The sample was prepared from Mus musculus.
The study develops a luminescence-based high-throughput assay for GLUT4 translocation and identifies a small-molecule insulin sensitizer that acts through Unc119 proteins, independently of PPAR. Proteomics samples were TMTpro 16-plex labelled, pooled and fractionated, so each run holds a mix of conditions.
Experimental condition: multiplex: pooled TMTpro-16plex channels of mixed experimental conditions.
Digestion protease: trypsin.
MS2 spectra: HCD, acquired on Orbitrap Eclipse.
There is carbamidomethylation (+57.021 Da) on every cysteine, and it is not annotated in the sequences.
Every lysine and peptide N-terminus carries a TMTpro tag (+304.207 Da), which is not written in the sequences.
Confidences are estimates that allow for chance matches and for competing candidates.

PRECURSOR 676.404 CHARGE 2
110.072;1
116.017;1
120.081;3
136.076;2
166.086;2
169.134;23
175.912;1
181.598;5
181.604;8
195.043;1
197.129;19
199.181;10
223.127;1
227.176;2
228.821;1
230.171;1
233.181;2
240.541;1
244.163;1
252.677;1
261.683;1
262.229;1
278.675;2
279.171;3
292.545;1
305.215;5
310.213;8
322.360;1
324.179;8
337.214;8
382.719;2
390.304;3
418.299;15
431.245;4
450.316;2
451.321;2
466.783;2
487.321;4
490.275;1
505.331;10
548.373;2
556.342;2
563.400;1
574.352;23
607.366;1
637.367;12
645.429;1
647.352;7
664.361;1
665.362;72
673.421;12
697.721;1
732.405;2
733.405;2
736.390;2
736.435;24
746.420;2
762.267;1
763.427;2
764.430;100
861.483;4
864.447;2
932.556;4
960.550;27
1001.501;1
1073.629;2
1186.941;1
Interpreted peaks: y(1) +F 166.086, y(2) +I 279.171, b(1) +L 418.299, b(2) +S 505.331, b(3) +C 665.362, b(4) +V 764.430, b(5) +P 861.483, b(6) +V 960.550, b(7) +L 1073.629, b(2)-H2O 487.321, b(3)-H2O 647.352, b(4)-H2O 746.420, a(1) 390.304, a(3) 637.367, a(4) 736.435, a(6) 932.556, internal VP-CO 169.134, internal VP 197.129, internal LI-CO 199.181, internal LI 227.176, internal PVL 310.213, Imm-F 120.081, intact tag 305.215
Match: LSCVPVLIF
Estimated probability: 0.99
Alternative assignments: -
Modified residues: only the fixed ones | Elemental formula: C58[13C]7H107N11[15N]2O15S | Calculated mass: 1350.7906 Da | Matched intensity: 75% | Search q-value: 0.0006 | Source protein: ADP-ribosylation factor-like protein 3 (Arl3, Q9WUL7) | Residues: 116-124 | Order not fixed by the main ion series: none